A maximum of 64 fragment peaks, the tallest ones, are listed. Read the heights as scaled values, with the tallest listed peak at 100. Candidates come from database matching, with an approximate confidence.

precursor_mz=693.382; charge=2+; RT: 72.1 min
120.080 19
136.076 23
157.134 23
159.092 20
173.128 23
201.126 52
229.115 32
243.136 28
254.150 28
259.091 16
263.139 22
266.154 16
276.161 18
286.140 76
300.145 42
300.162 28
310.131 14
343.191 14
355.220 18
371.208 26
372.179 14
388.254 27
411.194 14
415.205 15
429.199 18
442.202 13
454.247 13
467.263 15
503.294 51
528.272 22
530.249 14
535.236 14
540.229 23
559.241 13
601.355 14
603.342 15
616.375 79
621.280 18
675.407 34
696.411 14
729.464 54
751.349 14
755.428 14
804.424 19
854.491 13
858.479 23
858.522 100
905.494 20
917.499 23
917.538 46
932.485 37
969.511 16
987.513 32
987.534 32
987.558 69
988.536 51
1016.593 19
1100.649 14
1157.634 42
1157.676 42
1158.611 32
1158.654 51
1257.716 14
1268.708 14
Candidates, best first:
1) VEGLEELINLTR - 0.99
Theoretical neutral mass: 1384.7562 Da
Share of listed intensity explained: 30%
Neutral mass: 1384.749 Da
Order taken from the database: V1-E2, N9-R12
Explained peaks: y5 at 616.375; b3 at 286.140; y8 at 987.558; y6 at 729.464; a2 at 201.126; y4 at 503.294; y10 at 1157.634; b2 at 229.115; b5 at 528.272; EGLE internal at 429.199; y11-H2O at 1268.708; LEE internal at 372.179; y9 at 1100.649

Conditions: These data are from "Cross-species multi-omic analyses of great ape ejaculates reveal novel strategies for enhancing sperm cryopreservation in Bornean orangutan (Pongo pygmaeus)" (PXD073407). Species listed for the study: Pan troglodytes and Pongo pygmaeus. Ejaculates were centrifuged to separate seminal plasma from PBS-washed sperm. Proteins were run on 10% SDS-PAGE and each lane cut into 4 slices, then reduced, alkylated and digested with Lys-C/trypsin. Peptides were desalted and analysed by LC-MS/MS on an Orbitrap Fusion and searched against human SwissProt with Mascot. Sample conditions: material: sperm cells. Enzyme: trypsin. The peptides were measured on Orbitrap Fusion.